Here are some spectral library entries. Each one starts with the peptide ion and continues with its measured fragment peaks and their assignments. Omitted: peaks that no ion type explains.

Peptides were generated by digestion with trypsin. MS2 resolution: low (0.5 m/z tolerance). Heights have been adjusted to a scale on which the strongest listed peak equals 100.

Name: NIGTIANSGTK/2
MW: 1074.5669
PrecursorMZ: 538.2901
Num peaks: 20
200.16 21 a2
228.20 16 b2
285.23 3 b3
386.29 7 b4
481.38 15 b5-H2O or y10^2+
499.32 4 b5
500.43 1 b5 iso1
506.31 7 y5
507.28 2 y5 iso1
529.47 100 precursor-H2O^2+
553.35 3 b6-NH3
577.38 23 y6
578.35 4 y6 iso1
690.47 12 y7
691.46 4 y7 iso1
791.52 6 y8
792.48 2 y8 iso1
830.54 6 y9-H2O
848.54 78 y9
849.52 28 y9 iso1
Conf.: 0.99

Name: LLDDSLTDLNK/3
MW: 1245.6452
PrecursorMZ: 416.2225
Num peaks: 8
199.16 12 a2
227.24 6 b2
395.99 8 y7^2+
453.44 4 y8^2+
457.33 2 b4
501.97 3 y9-H2O^2+
510.94 100 y9^2+
567.52 25 y10^2+
Conf.: 0.99

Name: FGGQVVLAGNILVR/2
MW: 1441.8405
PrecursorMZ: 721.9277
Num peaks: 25
274.25 8 y2
387.38 11 y3
390.29 9 b4
489.29 18 b5
571.26 17 b6-NH3
588.37 32 b6
589.38 10 b6 iso1
614.43 42 y5
671.46 93 y6
672.42 23 y6 iso1
712.66 71 precursor-H2O^2+
742.48 82 y7
743.58 16 y7 iso1
755.51 9 b8-NH3
772.41 46 b8
773.50 14 b8 iso1
829.58 9 b9
855.56 100 y8
856.54 38 y8 iso1
954.58 83 y9
955.64 22 y9 iso1
1053.58 15 y10
1169.67 17 b12
1170.62 12 b12 iso1
1268.63 7 b13
Conf.: 0.99

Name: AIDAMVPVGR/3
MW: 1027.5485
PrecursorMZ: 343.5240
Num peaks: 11
185.17 4 b2
214.70 100 y4^2+
300.24 5 b3
301.33 47 b6^2+
428.35 65 y4
429.41 9 y4 iso1
502.23 31 b5
503.34 6 b5 iso1
527.34 2 y5
601.37 29 b6
602.48 7 b6 iso1
Conf.: 0.99